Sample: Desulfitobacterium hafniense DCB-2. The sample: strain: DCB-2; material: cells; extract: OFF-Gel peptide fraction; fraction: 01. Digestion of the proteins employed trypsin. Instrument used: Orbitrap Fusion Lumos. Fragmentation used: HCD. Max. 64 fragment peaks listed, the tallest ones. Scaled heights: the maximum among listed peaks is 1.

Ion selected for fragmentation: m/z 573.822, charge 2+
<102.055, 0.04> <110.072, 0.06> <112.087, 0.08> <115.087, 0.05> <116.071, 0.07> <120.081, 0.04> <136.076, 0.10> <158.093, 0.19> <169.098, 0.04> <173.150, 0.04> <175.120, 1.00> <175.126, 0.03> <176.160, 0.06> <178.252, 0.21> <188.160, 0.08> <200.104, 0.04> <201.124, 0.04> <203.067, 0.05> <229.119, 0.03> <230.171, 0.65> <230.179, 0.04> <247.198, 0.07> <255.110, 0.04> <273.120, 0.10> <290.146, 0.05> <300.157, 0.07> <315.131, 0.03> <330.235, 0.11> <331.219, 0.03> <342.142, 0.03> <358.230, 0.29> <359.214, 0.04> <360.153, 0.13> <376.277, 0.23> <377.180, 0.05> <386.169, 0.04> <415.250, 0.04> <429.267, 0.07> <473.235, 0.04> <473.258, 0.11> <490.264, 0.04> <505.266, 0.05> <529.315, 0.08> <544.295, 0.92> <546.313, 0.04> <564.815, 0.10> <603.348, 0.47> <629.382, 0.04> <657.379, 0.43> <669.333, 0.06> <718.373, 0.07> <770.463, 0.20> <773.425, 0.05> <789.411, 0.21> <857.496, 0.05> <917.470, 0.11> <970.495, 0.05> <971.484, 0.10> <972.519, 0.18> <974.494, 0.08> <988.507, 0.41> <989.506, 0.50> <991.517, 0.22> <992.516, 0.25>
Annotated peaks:
immonium R-NH3 112.087
y1-NH3 158.093
y1 175.120
int IS 201.124
int SD 203.067
int DL 229.119
intact tag 230.171
y2-NH3 273.120
y2 290.146
int ADL 300.157
a1 330.235
b1 358.230
y3-NH3 360.153
y3 377.180
b2 429.267
y4-NH3 473.235
y4 490.264
b3 544.295
parent-H2O++ 564.815
y5 603.348
a4 629.382
b4 657.379
y6 718.373
b5 770.463
y7 789.411
b6 857.496
b7 972.519
Best match: (tmt)-QADLISDR (almost certain, 99%)
Elemental formula: C45[13C]4H84N13[15N]O17
Theoretical neutral mass: 1145.6243 Da
Intensity explained: 62%
Protein match: Transcriptional regulator, ArsR family (Dhaf_4510, B8FWL3)
Location: 53-60
Measured neutral mass: 1145.629 Da
Stretches of unproven order: none